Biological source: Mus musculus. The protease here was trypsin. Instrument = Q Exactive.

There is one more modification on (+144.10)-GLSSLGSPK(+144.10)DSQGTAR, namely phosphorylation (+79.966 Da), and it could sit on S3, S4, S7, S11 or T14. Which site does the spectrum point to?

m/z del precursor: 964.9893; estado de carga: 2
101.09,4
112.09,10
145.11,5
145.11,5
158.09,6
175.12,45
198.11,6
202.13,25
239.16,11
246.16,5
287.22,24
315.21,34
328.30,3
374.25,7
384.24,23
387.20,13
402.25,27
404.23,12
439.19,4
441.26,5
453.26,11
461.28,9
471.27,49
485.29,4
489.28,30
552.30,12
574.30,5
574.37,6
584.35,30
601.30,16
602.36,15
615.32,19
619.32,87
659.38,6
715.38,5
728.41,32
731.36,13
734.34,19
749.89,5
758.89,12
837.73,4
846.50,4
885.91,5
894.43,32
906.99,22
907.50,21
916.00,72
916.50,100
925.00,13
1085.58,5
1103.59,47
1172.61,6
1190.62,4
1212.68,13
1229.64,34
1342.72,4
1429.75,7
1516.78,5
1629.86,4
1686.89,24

Compatible with b4+ at 489.28, b5+ at 602.36 and b6+ at 659.38: S7. Not compatible: S4. Modification at S7 explains b3+ at 402.25, b4+ at 489.28 and b5+ at 602.36; modification at S3 does not. Ion(s) y6+ at 619.32, y7+ at 734.34 and y9+ at 1103.59: match for S7, no match for S11. The modification is placed on S7, which gives (+144.10)-GLSSLGS(+79.97)PK(+144.10)DSQGTAR.

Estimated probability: 99%
Peak labels:
- 175.12: y1+ +R
- 246.16: y2+ +A
- 404.23: y4+ +GT
- 619.32: y6+ +SQ
- 734.34: y7+ +D
- 1103.59: y9+ +PK(+144.10)
- 552.30: y9++
- 202.13: b1+ +(+144.10)-G
- 315.21: b2+ +L
- 402.25: b3+ +S
- 489.28: b4+ +S
- 602.36: b5+ +L
- 659.38: b6+ +G
- 158.09: y1-NH3+
- 387.20: y4-NH3+
- 601.30: y6-H2O+
- 1085.58: y9-H2O+
- 1172.61: y10-H3PO4+
- 1229.64: y11-H3PO4+
- 615.32: y11-H3PO4++
- 1342.72: y12-H3PO4+
- 1429.75: y13-H3PO4+
- 715.38: y13-H3PO4++
- 1516.78: y14-H3PO4+
- 758.89: y14-H3PO4++
- 1629.86: y15-H3PO4+
- 384.24: b3-H2O+
- 471.27: b4-H2O+
- 584.35: b5-H2O+
- 728.41: b7-H3PO4+
- 1212.68: b10-H3PO4+
- 287.22: a2+
- 374.25: a3+
- 461.28: a4+
- 574.37: a5+
- 916.00: parent-H3PO4++
- 485.29: PK(+144.10)D internal
- 112.09: Imm-R-NH3
- 145.11: tag ion
- 916.50: parent-H3PO4++ M+1